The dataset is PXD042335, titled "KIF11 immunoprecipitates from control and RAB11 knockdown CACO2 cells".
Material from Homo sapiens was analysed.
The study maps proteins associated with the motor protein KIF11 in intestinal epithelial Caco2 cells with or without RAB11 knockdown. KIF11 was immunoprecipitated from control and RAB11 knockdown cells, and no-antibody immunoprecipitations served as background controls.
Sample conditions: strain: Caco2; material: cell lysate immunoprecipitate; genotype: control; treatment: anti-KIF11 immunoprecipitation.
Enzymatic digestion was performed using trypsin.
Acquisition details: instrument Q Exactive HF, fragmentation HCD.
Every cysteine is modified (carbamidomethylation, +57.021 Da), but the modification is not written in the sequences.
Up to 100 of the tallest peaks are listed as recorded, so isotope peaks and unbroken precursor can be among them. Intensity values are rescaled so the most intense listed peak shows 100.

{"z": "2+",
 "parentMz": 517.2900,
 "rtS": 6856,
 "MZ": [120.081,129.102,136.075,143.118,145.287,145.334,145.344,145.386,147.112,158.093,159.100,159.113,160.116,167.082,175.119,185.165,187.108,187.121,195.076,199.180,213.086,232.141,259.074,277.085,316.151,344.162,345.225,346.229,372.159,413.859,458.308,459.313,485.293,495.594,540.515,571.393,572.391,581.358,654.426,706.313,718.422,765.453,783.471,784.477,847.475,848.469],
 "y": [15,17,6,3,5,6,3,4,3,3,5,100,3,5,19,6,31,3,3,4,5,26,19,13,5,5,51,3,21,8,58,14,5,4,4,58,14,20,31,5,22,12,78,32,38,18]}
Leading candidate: SVEM(+15.99)LILGR [0.99]
Elemental formula: C44H80N12O14S; Calculated mass: 1032.5638 Da; Share of listed intensity explained: 77%; Bonds covered: 7 of 8; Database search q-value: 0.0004; Precursor neutral mass: 1032.565 Da; Order not shown by the fragments: S1-V2
Identified fragments:
158.093	y1-17
159.113	a2
160.116	a2 iso1
175.119	y1
187.108	b2
232.141	y2
259.074	EM(+15.99)-18 internal
277.085	EM(+15.99) internal
316.151	b3
345.225	y3
346.229	y3 iso1
458.308	y4
459.313	y4 iso1
485.293	p-64(2+)
571.393	y5
572.391	y5 iso1
654.426	y6-64
718.422	y6
783.471	y7-64
784.477	y7-64 iso1
847.475	y7